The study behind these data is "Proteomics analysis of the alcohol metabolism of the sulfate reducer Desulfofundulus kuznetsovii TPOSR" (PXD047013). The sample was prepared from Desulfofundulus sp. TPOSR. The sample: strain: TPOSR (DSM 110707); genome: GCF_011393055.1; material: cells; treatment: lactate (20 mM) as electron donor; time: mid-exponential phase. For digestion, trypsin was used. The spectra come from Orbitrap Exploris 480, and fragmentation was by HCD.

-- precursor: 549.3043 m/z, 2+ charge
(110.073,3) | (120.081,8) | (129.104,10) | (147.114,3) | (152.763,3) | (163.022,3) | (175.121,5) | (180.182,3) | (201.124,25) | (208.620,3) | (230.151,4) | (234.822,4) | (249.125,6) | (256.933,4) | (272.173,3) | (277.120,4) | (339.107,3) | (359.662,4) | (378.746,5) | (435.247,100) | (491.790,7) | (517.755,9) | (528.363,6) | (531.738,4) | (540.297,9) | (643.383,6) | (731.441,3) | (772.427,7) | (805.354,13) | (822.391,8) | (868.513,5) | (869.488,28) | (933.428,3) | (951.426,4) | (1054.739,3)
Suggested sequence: DIPEDKKPR
ID confidence: almost certain
Alternative assignments: none
Mods: none
Mass error: +5.8 ppm
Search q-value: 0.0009
From protein: ABC transporter substrate-binding protein (GFC01_06305, A0A6N7IQL4)
Protein positions: 205-213
Measured neutral mass: 1096.594 Da
Order not fixed by the main ion series: none
Peak assignments: 175.121: y1 | 201.124: a2 | 272.173: y2 | 435.247: y7^2 | 491.790: y8^2 | 528.363: y4 | 540.297: precursor-H2O^2 | 643.383: y5 | 772.427: y6 | 869.488: y7